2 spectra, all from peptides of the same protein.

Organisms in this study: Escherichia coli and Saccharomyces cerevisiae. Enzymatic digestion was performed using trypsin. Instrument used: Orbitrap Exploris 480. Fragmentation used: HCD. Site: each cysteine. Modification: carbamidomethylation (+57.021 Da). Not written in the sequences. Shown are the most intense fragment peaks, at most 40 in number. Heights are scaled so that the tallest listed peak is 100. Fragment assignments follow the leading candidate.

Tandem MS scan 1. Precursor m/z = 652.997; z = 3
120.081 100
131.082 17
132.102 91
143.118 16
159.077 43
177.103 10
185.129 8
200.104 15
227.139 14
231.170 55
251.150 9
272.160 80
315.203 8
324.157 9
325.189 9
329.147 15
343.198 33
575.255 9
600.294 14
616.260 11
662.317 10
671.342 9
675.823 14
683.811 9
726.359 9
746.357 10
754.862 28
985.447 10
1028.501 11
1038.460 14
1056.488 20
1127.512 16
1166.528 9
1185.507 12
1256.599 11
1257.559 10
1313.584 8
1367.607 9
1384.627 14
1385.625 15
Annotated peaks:
- 132.102: y1 +L
- 231.170: y2 +V
- 159.077: b2 +SA
- 272.160: b3 +L
- 343.198: b4 +A
- 600.294: b6 +QE
- 671.342: b7 +A
- 1028.501: b10 +TQQ
- 662.317: b13 2+ +HGT
- 754.862: b15 2+ +QG
- 325.189: b4-H2O
- 131.082: a2
- 315.203: a4
- 185.129: internal AL
- 200.104: internal AQ
- 329.147: internal AQE
- 120.081: imm F
Call: SALAQEATQQHGTQGFAVL
Est. probability: 99%

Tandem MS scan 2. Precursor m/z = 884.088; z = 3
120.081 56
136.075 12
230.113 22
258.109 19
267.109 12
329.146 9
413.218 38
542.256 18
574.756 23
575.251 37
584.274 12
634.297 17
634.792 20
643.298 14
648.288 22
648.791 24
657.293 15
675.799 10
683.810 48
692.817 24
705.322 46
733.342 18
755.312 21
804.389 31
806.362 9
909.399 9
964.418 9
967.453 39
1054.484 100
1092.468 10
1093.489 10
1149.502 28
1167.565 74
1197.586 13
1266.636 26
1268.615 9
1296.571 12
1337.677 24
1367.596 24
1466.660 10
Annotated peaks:
- 413.218: y3 +HEK
- 542.256: y4 +E
- 705.322: y5 +Y
- 804.389: y6 +V
- 967.453: y7 +Y
- 1054.484: y8 +S
- 1167.565: y9 +L
- 1266.636: y10 +V
- 1337.677: y11 +A
- 258.109: b2 +QE
- 329.146: b3 +A
- 657.293: b12 2+
- 692.817: b13 2+ +A
- 964.418: b9-NH3
- 1092.468: b10-NH3
- 1149.502: b11-NH3
- 574.756: b11-H2O 2+
- 575.251: b11-NH3 2+
- 1296.571: b12-NH3
- 648.288: b12-H2O 2+
- 648.791: b12-NH3 2+
- 1367.596: b13-NH3
- 683.810: b13-H2O 2+
- 1466.660: b14-NH3
- 733.342: b14-H2O 2+
- 230.113: a2
- 267.109: internal EH
- 120.081: imm F
- 136.075: imm Y
Call: QEATQQHGTQGFAVLSYVYEHEK
Est. probability: 99%

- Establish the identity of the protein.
  Nickel-responsive regulator (nikR, P0A6Z8, Escherichia coli).

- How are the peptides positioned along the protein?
  SALAQEATQQHGTQGFAVL (38-56), QEATQQHGTQGFAVLSYVYEHEK (42-64).

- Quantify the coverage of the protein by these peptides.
  Coverage 20% (27/133 residues).